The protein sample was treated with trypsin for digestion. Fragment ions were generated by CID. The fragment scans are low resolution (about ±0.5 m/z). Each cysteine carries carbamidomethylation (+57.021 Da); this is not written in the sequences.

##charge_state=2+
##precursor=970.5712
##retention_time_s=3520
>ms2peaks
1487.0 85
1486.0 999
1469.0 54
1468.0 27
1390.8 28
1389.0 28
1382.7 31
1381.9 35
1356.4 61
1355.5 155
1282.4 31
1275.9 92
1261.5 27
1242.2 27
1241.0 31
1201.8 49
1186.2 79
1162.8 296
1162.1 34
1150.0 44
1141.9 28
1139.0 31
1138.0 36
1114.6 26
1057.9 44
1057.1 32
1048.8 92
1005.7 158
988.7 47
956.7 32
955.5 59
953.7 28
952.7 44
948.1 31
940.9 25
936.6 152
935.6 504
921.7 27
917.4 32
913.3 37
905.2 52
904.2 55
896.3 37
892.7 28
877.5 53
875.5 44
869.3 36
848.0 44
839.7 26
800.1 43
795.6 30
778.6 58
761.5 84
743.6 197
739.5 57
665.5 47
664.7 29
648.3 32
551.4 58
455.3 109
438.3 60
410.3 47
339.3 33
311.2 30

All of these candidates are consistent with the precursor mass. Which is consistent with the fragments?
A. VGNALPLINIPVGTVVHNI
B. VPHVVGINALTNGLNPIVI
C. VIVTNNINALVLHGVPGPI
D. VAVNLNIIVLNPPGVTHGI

A. Number of matched b and y ions: 17 for A, 4 for B, 2 for C and 4 for D.

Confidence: confident, 99%
Peak labels: 1486.0 -> y14; 935.6 -> y9; 1162.8 -> y11; 743.6 -> y14++; 1005.7 -> b10; 936.6 -> y9 isotope; 455.3 -> b5; 1275.9 -> y12; 1048.8 -> y10; 1487.0 -> y14 isotope; 761.5 -> b8-NH3; 438.3 -> b5-NH3; 778.6 -> b8; 739.5 -> y7; 1469.0 -> y14-NH3; 1201.8 -> b12; 988.7 -> b10-NH3; 665.5 -> b7; 800.1 -> y15++; 1389.0 -> y13; 1468.0 -> y14-H2O